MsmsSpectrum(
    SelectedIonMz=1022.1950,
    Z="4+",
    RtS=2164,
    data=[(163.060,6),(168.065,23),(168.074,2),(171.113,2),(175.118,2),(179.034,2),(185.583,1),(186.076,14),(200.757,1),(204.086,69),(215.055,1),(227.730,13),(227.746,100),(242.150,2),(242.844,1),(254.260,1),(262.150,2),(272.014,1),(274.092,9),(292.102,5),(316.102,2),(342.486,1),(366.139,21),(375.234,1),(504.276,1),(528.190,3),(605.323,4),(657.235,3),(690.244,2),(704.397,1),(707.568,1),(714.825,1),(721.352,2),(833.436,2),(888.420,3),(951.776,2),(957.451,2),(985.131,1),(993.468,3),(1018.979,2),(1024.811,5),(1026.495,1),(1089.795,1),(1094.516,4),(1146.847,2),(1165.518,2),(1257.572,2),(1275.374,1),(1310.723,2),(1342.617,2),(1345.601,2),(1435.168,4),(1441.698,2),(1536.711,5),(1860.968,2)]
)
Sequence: GIASLTM(ox)DTHEAVVGNYTC(cam)EVTELSR carrying about 1216 Da of N-glycan of unsettled composition (confidence 90%)
Neutral mass: 4084.751 Da
Peak assignments: oxonium HexNAc-2H2O at 168.065 | b2 at 171.113 | y1 at 175.118 | oxonium HexNAc-H2O at 186.076 | oxonium HexNAc at 204.086 | b3 at 242.150 | y2 at 262.150 | oxonium HexHexNAc at 366.139 | y3 at 375.234 | y4 at 504.276 | oxonium Hex2HexNAc at 528.190 | y5 at 605.323 | y6 at 704.397 | y12(2+) at 714.825 | b14(2+) at 721.352 | y7 at 833.436 | b17(2+) at 888.420 | y8 at 993.468 | Y1(3+) at 1024.811 | y9 at 1094.516 | y10 at 1257.572 | b13 at 1342.617 | Y0(2+) at 1435.168 | b14 at 1441.698 | Y1(2+) at 1536.711

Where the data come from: The protease here was trypsin. These are HCD spectra.